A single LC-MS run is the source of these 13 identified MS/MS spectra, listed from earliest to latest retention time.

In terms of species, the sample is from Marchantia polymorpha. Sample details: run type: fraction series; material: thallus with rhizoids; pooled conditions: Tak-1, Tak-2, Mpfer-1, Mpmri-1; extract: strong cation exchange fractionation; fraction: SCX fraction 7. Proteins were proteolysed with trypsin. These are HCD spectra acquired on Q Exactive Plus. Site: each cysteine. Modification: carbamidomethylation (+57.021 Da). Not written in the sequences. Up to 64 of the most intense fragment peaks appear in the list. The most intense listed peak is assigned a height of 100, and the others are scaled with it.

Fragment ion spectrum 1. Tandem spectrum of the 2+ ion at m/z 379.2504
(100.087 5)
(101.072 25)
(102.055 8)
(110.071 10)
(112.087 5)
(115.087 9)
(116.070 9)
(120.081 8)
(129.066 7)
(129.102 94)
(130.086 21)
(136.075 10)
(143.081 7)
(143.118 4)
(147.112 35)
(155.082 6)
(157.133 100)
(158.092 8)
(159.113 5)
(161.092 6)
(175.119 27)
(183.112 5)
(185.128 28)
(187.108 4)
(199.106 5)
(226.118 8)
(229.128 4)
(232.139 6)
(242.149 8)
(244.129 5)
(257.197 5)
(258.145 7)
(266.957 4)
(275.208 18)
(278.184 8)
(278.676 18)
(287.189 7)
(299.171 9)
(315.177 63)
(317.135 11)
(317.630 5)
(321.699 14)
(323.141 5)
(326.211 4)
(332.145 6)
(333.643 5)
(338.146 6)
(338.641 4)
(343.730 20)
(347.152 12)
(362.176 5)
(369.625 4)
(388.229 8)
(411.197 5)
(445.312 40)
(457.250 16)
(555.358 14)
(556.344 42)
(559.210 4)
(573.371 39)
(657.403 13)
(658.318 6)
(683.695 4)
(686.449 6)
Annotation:
m/z 147.11: y1
m/z 275.21: y2
m/z 445.31: y4
m/z 573.37: y5
m/z 287.19: y5^2
m/z 686.45: y6
m/z 343.73: y6^2
m/z 185.13: b2
m/z 129.10: y1-H2O
m/z 130.09: y1-NH3
m/z 257.20: y2-H2O
m/z 556.34: y5-NH3
m/z 278.68: y5-NH3^2
m/z 157.13: a2
m/z 242.15: int LQ
m/z 299.17: int LQG
m/z 101.07: imm Q
Putative peptide: ALQGIKK [strong]
Modified residues: none; Mass error: +0.6 ppm; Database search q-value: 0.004

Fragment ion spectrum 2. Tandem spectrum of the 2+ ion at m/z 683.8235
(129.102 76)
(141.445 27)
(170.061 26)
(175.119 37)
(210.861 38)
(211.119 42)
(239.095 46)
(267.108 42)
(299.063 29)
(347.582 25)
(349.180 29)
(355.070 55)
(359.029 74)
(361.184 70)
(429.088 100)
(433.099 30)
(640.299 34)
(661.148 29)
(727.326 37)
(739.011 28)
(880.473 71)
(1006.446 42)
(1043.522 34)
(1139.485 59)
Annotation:
m/z 175.12: y1
m/z 361.18: y3
m/z 727.33: y7
m/z 1139.49: y11
m/z 640.30: b6
m/z 1006.45: b10
m/z 211.12: b2-NH3
Putative peptide: ARPEGEPGPDGER [strong]
Modified residues: none; Mass error: +3.8 ppm; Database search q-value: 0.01

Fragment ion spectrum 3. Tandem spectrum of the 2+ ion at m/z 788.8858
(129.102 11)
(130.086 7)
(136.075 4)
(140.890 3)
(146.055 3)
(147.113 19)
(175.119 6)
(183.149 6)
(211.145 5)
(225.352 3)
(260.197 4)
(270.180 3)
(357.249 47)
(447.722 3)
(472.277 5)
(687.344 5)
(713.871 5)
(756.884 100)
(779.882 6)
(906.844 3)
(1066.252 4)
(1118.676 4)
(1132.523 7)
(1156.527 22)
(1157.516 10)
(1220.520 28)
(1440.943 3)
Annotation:
m/z 147.11: y1
m/z 260.20: y2
m/z 357.25: y3
m/z 472.28: y4
m/z 687.34: b6
m/z 1220.52: b11
m/z 129.10: y1-H2O
m/z 130.09: y1-NH3
m/z 1156.53: b11-CH4SO
m/z 756.88: p-CH4SO^2
m/z 779.88: p-H2O^2
Putative peptide: SRSENLAAM[Oxidation]EDPLK [strong]
Modified residues: oxidation on M9; Mass error: +0.5 ppm; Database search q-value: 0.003; Organism: Marchantia polymorpha

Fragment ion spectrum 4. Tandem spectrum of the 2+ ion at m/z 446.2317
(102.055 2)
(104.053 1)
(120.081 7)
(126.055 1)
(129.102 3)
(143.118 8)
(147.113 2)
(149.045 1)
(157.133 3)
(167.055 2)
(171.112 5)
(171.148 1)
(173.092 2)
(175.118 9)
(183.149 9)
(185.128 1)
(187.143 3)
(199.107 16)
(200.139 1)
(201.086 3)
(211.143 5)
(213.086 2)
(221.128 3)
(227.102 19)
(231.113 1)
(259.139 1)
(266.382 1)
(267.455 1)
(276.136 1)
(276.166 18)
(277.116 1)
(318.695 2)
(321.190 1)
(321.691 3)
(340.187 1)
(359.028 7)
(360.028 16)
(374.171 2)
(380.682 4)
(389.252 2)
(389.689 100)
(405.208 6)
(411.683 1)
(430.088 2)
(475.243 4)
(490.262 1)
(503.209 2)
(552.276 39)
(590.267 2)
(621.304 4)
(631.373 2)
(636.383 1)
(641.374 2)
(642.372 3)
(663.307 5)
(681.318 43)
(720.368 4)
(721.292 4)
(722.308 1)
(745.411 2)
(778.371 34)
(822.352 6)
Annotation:
m/z 175.12: y1
m/z 276.17: y2
m/z 405.21: y3
m/z 552.28: y4
m/z 681.32: y5
m/z 778.37: y6
m/z 389.69: y6^2
m/z 211.14: b2
m/z 340.19: b3
m/z 259.14: y2-NH3
m/z 663.31: y5-H2O
m/z 380.68: y6-H2O^2
m/z 183.15: a2
m/z 199.11: int PE-CO
m/z 227.10: int PE
m/z 277.12: int EF
m/z 374.17: int PEF
m/z 503.21: int PEFE
m/z 102.06: imm E
m/z 120.08: imm F
Putative peptide: LPEFETR [very strong]
Modified residues: none; Mass error: -1.0 ppm; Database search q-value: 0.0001; Organism: Marchantia polymorpha

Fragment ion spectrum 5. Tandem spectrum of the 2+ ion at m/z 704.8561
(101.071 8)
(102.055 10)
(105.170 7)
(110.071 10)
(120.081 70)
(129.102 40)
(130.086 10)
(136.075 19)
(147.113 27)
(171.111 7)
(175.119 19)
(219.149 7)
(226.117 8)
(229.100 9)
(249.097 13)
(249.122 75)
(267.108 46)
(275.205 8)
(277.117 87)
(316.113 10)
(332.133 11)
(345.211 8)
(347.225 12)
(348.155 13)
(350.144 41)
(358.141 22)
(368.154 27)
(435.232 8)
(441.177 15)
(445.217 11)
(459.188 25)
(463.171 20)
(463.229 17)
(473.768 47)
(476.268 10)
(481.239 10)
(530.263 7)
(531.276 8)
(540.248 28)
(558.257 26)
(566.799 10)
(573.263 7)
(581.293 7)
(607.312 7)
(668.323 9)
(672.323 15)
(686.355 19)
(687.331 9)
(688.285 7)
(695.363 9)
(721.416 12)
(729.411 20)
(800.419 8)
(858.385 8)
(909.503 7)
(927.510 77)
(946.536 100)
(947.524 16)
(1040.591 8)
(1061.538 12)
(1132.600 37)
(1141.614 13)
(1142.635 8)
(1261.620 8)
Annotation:
m/z 147.11: y1
m/z 275.21: y2
m/z 721.42: y6
m/z 946.54: y8
m/z 473.77: y8^2
m/z 1061.54: y9
m/z 531.28: y9^2
m/z 1132.60: y10
m/z 566.80: y10^2
m/z 1261.62: y11
m/z 277.12: b2
m/z 348.16: b3
m/z 463.17: b4
m/z 688.29: b6
m/z 129.10: y1-H2O
m/z 130.09: y1-NH3
m/z 249.12: a2
m/z 171.11: int AV
m/z 226.12: int PQ
m/z 316.11: int EAD
m/z 573.26: int PQFEA
m/z 101.07: imm Q
m/z 102.06: imm E
m/z 120.08: imm F
Putative peptide: FEADPQFEAVKK [very strong]
Modified residues: none; Mass error: -4.1 ppm; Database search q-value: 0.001; Organism: Marchantia polymorpha

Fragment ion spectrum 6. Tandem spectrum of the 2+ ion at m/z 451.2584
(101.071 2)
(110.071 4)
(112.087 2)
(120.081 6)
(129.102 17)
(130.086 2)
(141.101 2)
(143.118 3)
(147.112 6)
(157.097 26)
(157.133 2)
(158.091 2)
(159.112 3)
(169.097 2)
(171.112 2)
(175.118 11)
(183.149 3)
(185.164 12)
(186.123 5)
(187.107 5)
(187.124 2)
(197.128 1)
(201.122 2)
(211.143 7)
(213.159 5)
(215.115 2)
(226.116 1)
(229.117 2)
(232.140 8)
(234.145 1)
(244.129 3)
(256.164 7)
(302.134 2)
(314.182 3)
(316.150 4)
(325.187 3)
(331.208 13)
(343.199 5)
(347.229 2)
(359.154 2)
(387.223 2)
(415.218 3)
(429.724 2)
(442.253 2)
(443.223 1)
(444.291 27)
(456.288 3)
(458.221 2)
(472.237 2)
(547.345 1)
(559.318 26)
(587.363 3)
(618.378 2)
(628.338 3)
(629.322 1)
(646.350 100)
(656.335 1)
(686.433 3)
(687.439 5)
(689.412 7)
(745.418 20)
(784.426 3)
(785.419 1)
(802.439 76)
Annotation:
m/z 175.12: y1
m/z 232.14: y2
m/z 331.21: y3
m/z 444.29: y4
m/z 559.32: y5
m/z 646.35: y6
m/z 745.42: y7
m/z 802.44: y8
m/z 157.10: b2
m/z 256.16: b3
m/z 343.20: b4
m/z 458.22: b5
m/z 158.09: y1-NH3
m/z 215.12: y2-NH3
m/z 314.18: y3-NH3
m/z 628.34: y6-H2O
m/z 629.32: y6-NH3
m/z 784.43: y8-H2O
m/z 785.42: y8-NH3
m/z 325.19: b4-H2O
m/z 129.10: a2
m/z 442.25: p-H2O^2
m/z 159.11: int VS-CO
m/z 169.10: int VS-H2O
m/z 185.16: int IV-CO
m/z 187.11: int VS
m/z 201.12: int DI-CO
m/z 213.16: int IV
m/z 226.12: int GVS-H2O
m/z 229.12: int DI
m/z 244.13: int GVS
m/z 302.13: int VSD
m/z 316.15: int SDI
m/z 359.15: int GVSD
m/z 415.22: int VSDI
m/z 112.09: imm R-NH3
Putative peptide: VGVSDIVGR [very strong]
Modified residues: none; Mass error: -0.7 ppm; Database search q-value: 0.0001

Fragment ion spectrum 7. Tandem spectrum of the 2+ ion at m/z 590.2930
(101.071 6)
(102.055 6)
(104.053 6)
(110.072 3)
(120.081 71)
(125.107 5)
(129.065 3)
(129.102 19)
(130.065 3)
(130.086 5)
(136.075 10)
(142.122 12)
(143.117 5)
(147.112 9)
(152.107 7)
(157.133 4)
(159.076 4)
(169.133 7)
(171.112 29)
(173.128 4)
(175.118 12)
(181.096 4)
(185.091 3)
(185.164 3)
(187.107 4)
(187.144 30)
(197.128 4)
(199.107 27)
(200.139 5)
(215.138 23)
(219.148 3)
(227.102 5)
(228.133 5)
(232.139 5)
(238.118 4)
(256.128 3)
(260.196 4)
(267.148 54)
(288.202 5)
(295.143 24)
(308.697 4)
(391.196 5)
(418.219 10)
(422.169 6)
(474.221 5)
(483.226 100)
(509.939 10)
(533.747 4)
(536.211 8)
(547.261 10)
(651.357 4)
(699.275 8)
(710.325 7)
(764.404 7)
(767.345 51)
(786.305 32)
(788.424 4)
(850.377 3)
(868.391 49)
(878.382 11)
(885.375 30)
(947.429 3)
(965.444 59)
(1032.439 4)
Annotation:
m/z 175.12: y1
m/z 232.14: y2
m/z 418.22: y3
m/z 547.26: y4
m/z 710.33: y5
m/z 767.35: y6
m/z 868.39: y7
m/z 965.44: y8
m/z 483.23: y8^2
m/z 533.75: y9^2
m/z 215.14: b2
m/z 850.38: y7-H2O
m/z 947.43: y8-H2O
m/z 474.22: y8-H2O^2
m/z 197.13: b2-H2O
m/z 187.14: a2
m/z 159.08: int TG
m/z 171.11: int TP-CO
m/z 181.10: int TP-H2O
m/z 199.11: int TP
m/z 238.12: int PTG-H2O
m/z 256.13: int PTG
m/z 536.21: int GYEW
m/z 102.06: imm E
m/z 136.08: imm Y
Putative peptide: LTPTGYEWGR [very strong]
Modified residues: none; Mass error: -0.5 ppm; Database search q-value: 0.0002; Organism: Marchantia polymorpha

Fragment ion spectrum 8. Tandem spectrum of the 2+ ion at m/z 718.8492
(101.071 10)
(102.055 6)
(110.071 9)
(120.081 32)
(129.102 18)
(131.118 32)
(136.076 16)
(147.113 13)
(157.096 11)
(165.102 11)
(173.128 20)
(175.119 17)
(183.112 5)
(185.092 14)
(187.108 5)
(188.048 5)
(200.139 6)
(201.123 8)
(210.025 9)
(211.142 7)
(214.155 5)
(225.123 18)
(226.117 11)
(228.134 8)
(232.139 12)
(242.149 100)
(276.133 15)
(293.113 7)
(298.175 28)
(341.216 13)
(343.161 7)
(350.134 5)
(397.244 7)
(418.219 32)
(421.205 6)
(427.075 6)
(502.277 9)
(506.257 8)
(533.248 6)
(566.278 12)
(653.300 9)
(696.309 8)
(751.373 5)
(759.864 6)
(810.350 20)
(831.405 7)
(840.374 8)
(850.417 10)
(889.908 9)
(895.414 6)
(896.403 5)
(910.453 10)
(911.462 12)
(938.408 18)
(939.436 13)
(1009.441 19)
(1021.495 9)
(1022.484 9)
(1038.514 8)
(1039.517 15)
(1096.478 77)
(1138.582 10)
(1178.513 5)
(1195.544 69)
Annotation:
m/z 175.12: y1
m/z 232.14: y2
m/z 418.22: y3
m/z 533.25: y4
m/z 696.31: y5
m/z 810.35: y6
m/z 938.41: y7
m/z 1009.44: y8
m/z 1096.48: y9
m/z 1195.54: y10
m/z 242.15: b2
m/z 341.22: b3
m/z 1178.51: y10-NH3
m/z 653.30: y11-H2O^2
m/z 225.12: b2-NH3
m/z 214.16: a2
m/z 187.11: int VS
m/z 200.14: int QV-CO
m/z 228.13: int QV
m/z 101.07: imm Q
m/z 136.08: imm Y
Putative peptide: LQVSAQNYDWGR [very strong]
Modified residues: none; Mass error: -0.4 ppm; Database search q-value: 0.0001; Organism: Marchantia polymorpha

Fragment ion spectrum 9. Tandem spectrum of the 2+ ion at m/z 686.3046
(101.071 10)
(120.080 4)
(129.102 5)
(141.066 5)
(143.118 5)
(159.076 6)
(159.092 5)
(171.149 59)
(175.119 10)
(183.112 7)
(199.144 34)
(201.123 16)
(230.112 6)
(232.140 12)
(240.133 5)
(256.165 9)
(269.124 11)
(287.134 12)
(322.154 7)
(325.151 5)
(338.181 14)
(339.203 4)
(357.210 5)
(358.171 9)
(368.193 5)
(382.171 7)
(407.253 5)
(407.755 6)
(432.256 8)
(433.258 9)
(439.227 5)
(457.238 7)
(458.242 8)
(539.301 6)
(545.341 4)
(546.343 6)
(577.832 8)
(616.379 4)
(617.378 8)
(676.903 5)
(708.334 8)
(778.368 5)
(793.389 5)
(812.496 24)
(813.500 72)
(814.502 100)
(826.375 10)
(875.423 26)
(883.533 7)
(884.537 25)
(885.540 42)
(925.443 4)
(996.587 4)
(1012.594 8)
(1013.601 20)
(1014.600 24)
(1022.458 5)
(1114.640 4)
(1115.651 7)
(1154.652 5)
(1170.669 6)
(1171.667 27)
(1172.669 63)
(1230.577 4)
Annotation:
m/z 175.12: y1
m/z 338.18: y2
m/z 778.37: y6
m/z 875.42: y7
m/z 1022.46: y8
m/z 322.15: a2
m/z 159.09: imm W
Putative peptide: WYM[Oxidation]PPEVDYR [strong]
Modified residues: oxidation on M3; Mass error: -1.4 ppm; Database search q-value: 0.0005

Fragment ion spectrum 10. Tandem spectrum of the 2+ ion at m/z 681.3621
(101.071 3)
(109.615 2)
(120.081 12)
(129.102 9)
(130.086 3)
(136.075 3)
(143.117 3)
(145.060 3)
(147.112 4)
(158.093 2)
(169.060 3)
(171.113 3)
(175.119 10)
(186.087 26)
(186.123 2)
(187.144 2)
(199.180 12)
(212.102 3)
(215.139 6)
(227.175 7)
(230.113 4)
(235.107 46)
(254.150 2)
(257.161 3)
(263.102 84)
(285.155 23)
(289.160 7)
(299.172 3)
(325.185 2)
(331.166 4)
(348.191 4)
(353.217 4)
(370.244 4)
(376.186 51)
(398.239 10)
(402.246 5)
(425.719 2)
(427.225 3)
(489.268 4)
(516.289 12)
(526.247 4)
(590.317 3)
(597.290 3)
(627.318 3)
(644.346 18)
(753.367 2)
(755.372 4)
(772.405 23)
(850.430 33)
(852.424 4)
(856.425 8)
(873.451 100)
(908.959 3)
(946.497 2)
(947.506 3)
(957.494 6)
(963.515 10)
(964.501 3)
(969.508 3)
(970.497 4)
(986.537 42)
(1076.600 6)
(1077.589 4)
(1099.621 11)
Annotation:
m/z 175.12: y1
m/z 289.16: y2
m/z 402.25: y3
m/z 516.29: y4
m/z 644.35: y5
m/z 772.41: y6
m/z 873.45: y7
m/z 986.54: y8
m/z 1099.62: y9
m/z 263.10: b2
m/z 376.19: b3
m/z 489.27: b4
m/z 590.32: b5
m/z 158.09: y1-NH3
m/z 627.32: y5-NH3
m/z 755.37: y6-NH3
m/z 856.43: y7-NH3
m/z 969.51: y8-NH3
m/z 235.11: a2
m/z 348.19: a3
m/z 187.14: int IT-CO
m/z 199.18: int LI-CO
m/z 212.10: int TQ-H2O
m/z 215.14: int IT
m/z 227.18: int LI
m/z 230.11: int TQ
m/z 101.07: imm Q
m/z 120.08: imm F
Putative peptide: DFLITQQNLNR [very strong]
Modified residues: none; Mass error: -0.2 ppm; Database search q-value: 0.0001

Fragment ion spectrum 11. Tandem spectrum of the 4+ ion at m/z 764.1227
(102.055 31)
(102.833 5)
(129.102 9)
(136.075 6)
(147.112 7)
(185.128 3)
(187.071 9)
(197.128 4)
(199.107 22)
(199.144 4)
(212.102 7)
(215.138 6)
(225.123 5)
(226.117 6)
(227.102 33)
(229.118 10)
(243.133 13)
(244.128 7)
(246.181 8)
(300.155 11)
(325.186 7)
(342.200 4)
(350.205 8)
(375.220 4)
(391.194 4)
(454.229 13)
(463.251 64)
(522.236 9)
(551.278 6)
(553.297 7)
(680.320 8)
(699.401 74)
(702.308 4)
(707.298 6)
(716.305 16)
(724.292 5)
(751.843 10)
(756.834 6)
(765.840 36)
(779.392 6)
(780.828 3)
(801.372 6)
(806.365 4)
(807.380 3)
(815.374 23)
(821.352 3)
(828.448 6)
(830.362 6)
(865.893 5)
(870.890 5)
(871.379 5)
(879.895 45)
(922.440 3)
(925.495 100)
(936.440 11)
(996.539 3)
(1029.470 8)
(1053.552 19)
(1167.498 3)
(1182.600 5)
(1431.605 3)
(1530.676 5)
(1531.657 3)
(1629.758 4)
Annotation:
m/z 147.11: y1
m/z 246.18: y2
m/z 375.22: y3
m/z 699.40: y6
m/z 350.21: y6^2
m/z 828.45: y7
m/z 925.50: y8
m/z 463.25: y8^2
m/z 996.54: y9
m/z 1053.55: y10
m/z 1182.60: y11
m/z 244.13: b2
m/z 391.19: b3
m/z 522.24: b4
m/z 724.29: b6
m/z 1167.50: b10
m/z 1431.61: b12
m/z 716.31: b12^2
m/z 1530.68: b13
m/z 765.84: b13^2
m/z 815.37: b14^2
m/z 879.90: b15^2
m/z 936.44: b16^2
m/z 1029.47: b18^2
m/z 129.10: y1-H2O
m/z 226.12: b2-H2O
m/z 227.10: b2-NH3
m/z 707.30: b12-H2O^2
m/z 756.83: b13-H2O^2
m/z 806.37: b14-H2O^2
m/z 870.89: b15-H2O^2
m/z 871.38: b15-NH3^2
m/z 187.07: int EG
m/z 199.14: int VV
m/z 212.10: int PN
m/z 215.14: int EL-CO
m/z 225.12: int EL-H2O
m/z 229.12: int VE
m/z 243.13: int EL
m/z 300.16: int LEG
m/z 325.19: int PNI
m/z 342.20: int VEL
m/z 454.23: int EPNI
m/z 551.28: int PEPNI
m/z 553.30: int PNIEV
m/z 680.32: int PEPNIE
m/z 102.06: imm E
m/z 136.08: imm Y
Putative peptide: DKFMSDGKEETYVVELEGAPEPNIEVK [very strong]
Modified residues: none; Mass error: +1.0 ppm; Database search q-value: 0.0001

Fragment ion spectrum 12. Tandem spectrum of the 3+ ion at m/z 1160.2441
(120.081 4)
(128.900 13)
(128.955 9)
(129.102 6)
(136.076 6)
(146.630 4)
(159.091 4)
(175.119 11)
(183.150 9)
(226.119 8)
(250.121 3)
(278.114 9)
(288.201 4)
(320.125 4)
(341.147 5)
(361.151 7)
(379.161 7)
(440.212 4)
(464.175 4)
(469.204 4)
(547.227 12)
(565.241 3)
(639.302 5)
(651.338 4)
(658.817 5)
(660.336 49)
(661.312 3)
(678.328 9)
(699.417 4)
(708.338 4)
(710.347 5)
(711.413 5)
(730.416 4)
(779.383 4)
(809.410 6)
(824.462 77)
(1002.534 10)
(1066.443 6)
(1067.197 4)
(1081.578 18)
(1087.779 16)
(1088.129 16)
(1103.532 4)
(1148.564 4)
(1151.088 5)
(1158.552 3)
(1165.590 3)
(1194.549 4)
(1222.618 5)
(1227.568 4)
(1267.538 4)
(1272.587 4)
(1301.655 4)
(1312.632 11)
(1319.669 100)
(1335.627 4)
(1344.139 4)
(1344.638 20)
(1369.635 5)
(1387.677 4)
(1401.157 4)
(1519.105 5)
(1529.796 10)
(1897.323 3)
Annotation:
m/z 175.12: y1
m/z 288.20: y2
m/z 730.42: y6
m/z 1002.53: y9
m/z 1165.59: y10
m/z 1222.62: y11
m/z 1319.67: y12
m/z 660.34: y12^2
m/z 1529.80: y14
m/z 278.11: b2
m/z 379.16: b3
m/z 565.24: b4
m/z 678.33: b5
m/z 1387.68: b12
m/z 1148.56: y10-NH3
m/z 1301.66: y12-H2O
m/z 651.34: y12-H2O^2
m/z 1344.14: y25-NH3^2
m/z 361.15: b3-H2O
m/z 547.23: b4-H2O
m/z 1227.57: b10-H2O
m/z 1369.64: b12-H2O
m/z 250.12: a2
m/z 341.15: int PNE
m/z 440.21: int DNPI
m/z 464.18: int AYDN
m/z 469.20: int PNEQ
m/z 136.08: imm Y
m/z 159.09: imm W
Putative peptide: NYTWLPNEQVAAVAYDNPIPGYGTNNTINLR [strong]
Modified residues: none; Mass error: +4.3 ppm; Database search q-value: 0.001

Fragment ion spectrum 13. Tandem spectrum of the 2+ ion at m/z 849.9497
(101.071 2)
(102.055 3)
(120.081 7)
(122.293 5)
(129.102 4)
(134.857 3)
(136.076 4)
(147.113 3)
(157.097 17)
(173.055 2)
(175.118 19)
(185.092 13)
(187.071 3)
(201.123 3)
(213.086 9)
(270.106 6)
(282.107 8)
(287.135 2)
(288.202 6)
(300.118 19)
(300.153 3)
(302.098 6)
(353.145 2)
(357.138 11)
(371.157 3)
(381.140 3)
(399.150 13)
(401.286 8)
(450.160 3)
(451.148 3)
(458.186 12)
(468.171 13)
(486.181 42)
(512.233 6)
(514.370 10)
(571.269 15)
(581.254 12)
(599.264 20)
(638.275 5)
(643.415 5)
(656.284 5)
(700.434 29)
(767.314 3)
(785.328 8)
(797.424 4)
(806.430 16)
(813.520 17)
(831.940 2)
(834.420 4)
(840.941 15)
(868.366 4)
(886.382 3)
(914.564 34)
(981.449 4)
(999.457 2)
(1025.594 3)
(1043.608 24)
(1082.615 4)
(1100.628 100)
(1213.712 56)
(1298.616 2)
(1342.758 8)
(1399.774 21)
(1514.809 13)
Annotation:
m/z 175.12: y1
m/z 288.20: y2
m/z 401.29: y3
m/z 514.37: y4
m/z 643.42: y5
m/z 700.43: y6
m/z 813.52: y7
m/z 914.56: y8
m/z 1043.61: y9
m/z 1100.63: y10
m/z 1213.71: y11
m/z 1342.76: y12
m/z 1399.77: y13
m/z 1514.81: y14
m/z 806.43: y15^2
m/z 185.09: b2
m/z 300.12: b3
m/z 357.14: b4
m/z 486.18: b5
m/z 599.26: b6
m/z 656.28: b7
m/z 785.33: b8
m/z 886.38: b9
m/z 999.46: b10
m/z 1298.62: b13
m/z 1025.59: y9-H2O
m/z 1082.62: y10-H2O
m/z 797.42: y15-H2O^2
m/z 282.11: b3-H2O
m/z 468.17: b5-H2O
m/z 581.25: b6-H2O
m/z 638.28: b7-H2O
m/z 767.31: b8-H2O
m/z 868.37: b9-H2O
m/z 981.45: b10-H2O
m/z 157.10: a2
m/z 458.19: a5
m/z 571.27: a6
m/z 840.94: p-H2O^2
m/z 173.06: int DG
m/z 187.07: int GE
m/z 213.09: int PD
m/z 270.11: int PDG
m/z 300.15: int GEL
m/z 302.10: int DGE
m/z 399.15: int PDGE
m/z 512.23: int PDGEL
m/z 102.06: imm E
Putative peptide: SPDGELGETLGELLIR [very strong]
Modified residues: none; Mass error: +0.7 ppm; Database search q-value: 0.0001; Organism: Marchantia polymorpha